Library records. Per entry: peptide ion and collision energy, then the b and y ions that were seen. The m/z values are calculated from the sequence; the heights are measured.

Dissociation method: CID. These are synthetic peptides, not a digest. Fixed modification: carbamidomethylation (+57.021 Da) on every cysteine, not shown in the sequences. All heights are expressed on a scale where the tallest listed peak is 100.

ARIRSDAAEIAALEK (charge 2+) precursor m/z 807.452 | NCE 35
460.28 : 4.65 [y4];
485.76 : 9.30 [b9++];
497.33 : 6.98 [b4];
515.77 : 4.65 [y10++];
531.31 : 4.65 [y5];
542.30 : 4.65 [b10++];
577.82 : 13.95 [b11++];
613.34 : 32.57 [b12++];
644.40 : 9.30 [y6];
669.88 : 32.57 [b13++];
699.39 : 25.59 [b6];
734.40 : 100.00 [b14++];
770.43 : 2.33 [b7];
771.93 : 4.65 [y14++];
841.46 : 2.33 [b8];
915.51 : 34.89 [y9];
970.51 : 6.98 [b9];
1083.59 : 2.33 [b10];
1117.57 : 4.65 [y11];
1154.63 : 2.33 [b11]

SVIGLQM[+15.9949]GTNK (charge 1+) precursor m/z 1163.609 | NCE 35
357.21 : 2.00 [b4];
419.22 : 15.00 [y4];
470.30 : 11.00 [b5];
566.26 : 45.00 [y5];
598.36 : 15.00 [b6];
694.32 : 28.00 [y6];
745.39 : 15.00 [b7];
802.41 : 9.00 [b8];
807.40 : 16.00 [y7];
864.42 : 100.00 [y8];
903.46 : 12.00 [b9];
977.51 : 89.99 [y9];
1017.50 : 27.00 [b10];
1076.58 : 2.00 [y10]

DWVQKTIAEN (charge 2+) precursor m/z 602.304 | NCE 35
262.10 : 11.00 [y2];
302.11 : 75.00 [b2];
333.14 : 31.01 [y3];
401.18 : 50.98 [b3];
402.22 : 12.00 [y7++];
436.24 : 2.00 [b7++];
446.22 : 12.00 [y4];
451.75 : 11.00 [y8++];
471.76 : 13.00 [b8++];
529.24 : 30.00 [b4];
536.28 : 89.99 [b9++];
544.79 : 11.00 [y9++];
547.27 : 17.00 [y5];
657.34 : 17.00 [b5];
675.37 : 38.99 [y6];
758.38 : 29.00 [b6];
803.43 : 64.01 [y7];
871.47 : 100.00 [b7];
902.49 : 56.98 [y8];
942.50 : 66.02 [b8];
1071.55 : 37.01 [b9]

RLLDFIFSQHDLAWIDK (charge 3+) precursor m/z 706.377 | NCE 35
262.14 : 15.00 [y2];
270.19 : 1.00 [b2];
373.22 : 1.00 [y6++];
375.22 : 12.00 [y3];
383.28 : 2.00 [b3];
453.27 : 4.00 [b7++];
496.78 : 2.00 [b8++];
498.30 : 34.01 [b4];
499.26 : 37.99 [y8++];
560.81 : 2.00 [b9++];
561.30 : 15.00 [y4];
563.29 : 4.00 [y9++];
606.80 : 21.00 [y10++];
629.34 : 21.00 [b10++];
632.34 : 14.00 [y5];
645.37 : 20.00 [b5];
680.34 : 26.00 [y11++];
686.85 : 73.00 [b11++];
736.88 : 4.00 [y12++];
743.40 : 37.99 [b12++];
745.42 : 23.00 [y6];
758.46 : 45.00 [b6];
778.91 : 100.00 [b13++];
810.41 : 38.99 [y13++];
860.45 : 41.99 [y7];
867.93 : 4.00 [y14++];
871.95 : 56.01 [b14++];
905.52 : 28.00 [b7];
924.47 : 4.00 [y15++];
928.50 : 35.01 [b15++];
981.01 : 5.00 [y16++];
986.01 : 73.00 [b16++];
992.56 : 9.00 [b8];
997.51 : 34.01 [y8];
1120.61 : 33.01 [b9];
1125.57 : 4.00 [y9];
1212.60 : 8.00 [y10];
1359.67 : 5.00 [y11]

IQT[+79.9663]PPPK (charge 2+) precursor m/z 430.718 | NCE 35
147.11 : 3.00 [y1];
242.15 : 45.00 [b2];
244.17 : 11.00 [y2];
310.15 : 5.00 [y5++];
341.22 : 13.00 [y3];
374.18 : 12.00 [y6++];
423.16 : 52.00 [b3];
438.27 : 85.99 [y4];
520.22 : 2.00 [b4];
617.27 : 4.00 [b5];
619.29 : 100.00 [y5];
714.32 : 1.00 [b6];
747.34 : 23.00 [y6]

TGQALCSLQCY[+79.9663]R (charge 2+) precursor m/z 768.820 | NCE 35
287.14 : 13.00 [b3];
358.17 : 21.00 [b4];
418.15 : 13.00 [y2];
453.68 : 17.00 [y6++];
471.26 : 33.01 [b5];
533.70 : 12.00 [y7++];
578.18 : 60.01 [y3];
590.24 : 9.00 [y8++];
625.76 : 9.00 [y9++];
631.29 : 18.99 [b6];
689.79 : 32.01 [y10++];
706.24 : 18.01 [y4];
718.32 : 13.00 [b7];
819.32 : 25.00 [y5];
831.40 : 17.00 [b8];
906.35 : 93.02 [y6];
959.46 : 22.00 [b9];
1066.38 : 100.00 [y7];
1119.49 : 7.00 [b10];
1179.47 : 62.99 [y8];
1250.51 : 43.99 [y9];
1362.52 : 17.00 [b11]

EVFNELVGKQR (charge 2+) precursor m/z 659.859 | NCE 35
229.12 : 3.00 [b2];
303.18 : 15.00 [y2];
350.73 : 1.00 [y6++];
376.19 : 2.00 [b3];
415.25 : 3.00 [y7++];
431.27 : 10.00 [y3];
472.27 : 16.00 [y8++];
488.29 : 89.99 [y4];
490.23 : 3.00 [b4];
545.80 : 100.00 [y9++];
587.36 : 45.00 [y5];
595.34 : 14.00 [y10++];
619.27 : 9.00 [b5];
700.45 : 33.01 [y6];
732.36 : 6.00 [b6];
829.49 : 18.01 [y7];
831.42 : 5.00 [b7];
888.45 : 2.00 [b8];
943.53 : 16.00 [y8];
1016.54 : 1.00 [b9];
1090.60 : 17.00 [y9];
1144.60 : 5.00 [b10]

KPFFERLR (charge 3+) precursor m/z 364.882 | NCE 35
222.66 : 2.00 [y3++];
434.25 : 6.00 [y6++];
482.77 : 100.00 [y7++]